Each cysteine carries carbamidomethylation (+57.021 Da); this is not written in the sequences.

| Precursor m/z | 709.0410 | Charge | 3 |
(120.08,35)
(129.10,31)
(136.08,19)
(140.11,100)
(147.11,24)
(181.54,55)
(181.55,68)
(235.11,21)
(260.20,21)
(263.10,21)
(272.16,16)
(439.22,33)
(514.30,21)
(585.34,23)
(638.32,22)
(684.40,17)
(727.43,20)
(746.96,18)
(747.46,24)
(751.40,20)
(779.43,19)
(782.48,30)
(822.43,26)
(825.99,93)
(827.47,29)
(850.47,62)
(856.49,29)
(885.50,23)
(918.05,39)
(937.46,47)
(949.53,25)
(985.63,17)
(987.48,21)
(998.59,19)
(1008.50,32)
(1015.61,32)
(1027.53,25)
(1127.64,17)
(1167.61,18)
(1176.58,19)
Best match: (pyro)-QIKPYTLMSMVANLLYEK 0.90
Molecular formula: C98H157N21O27S2 | Calculated monoisotopic mass: 2124.0999 Da | Matched intensity: 25% | Backbone bonds with an ion: 7 of 17 | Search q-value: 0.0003 | Protein: Proteasome subunit beta type-3 (PSMB3, P49720) | Species: Homo sapiens | Observed mass: 2124.101 Da | Order taken from the database: Q1-L7, S9-M10, N13-L15, Y16-E17
Fragment annotation:
| m/z | ion |
|---|---|
| 129.10 | y1-H2O+ |
| 136.08 | imm. Y |
| 147.11 | y1+ |
| 439.22 | y3+ |
| 779.43 | y6+ |
| 827.47 | b7+ |
| 850.47 | y7+ |
| 949.53 | y8+ |
| 1027.53 | b9-H2O+ |
| 1167.61 | y10+ |
| 1176.58 | b10+ |

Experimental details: The study covers Escherichia coli and Homo sapiens. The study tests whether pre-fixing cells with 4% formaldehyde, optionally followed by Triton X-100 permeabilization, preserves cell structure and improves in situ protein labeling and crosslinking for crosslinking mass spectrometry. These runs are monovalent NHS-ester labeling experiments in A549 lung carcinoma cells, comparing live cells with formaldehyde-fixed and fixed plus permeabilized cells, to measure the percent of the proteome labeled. The sample: strain: A549; material: cells; treatment: no fixation; dose: 1 mM labeling reagent; time: 30 min labeling; medium: Ham's F-12K with 10% FBS. The sample was digested using trypsin. The fragmentation method was HCD, and the measurements were made on Orbitrap Eclipse.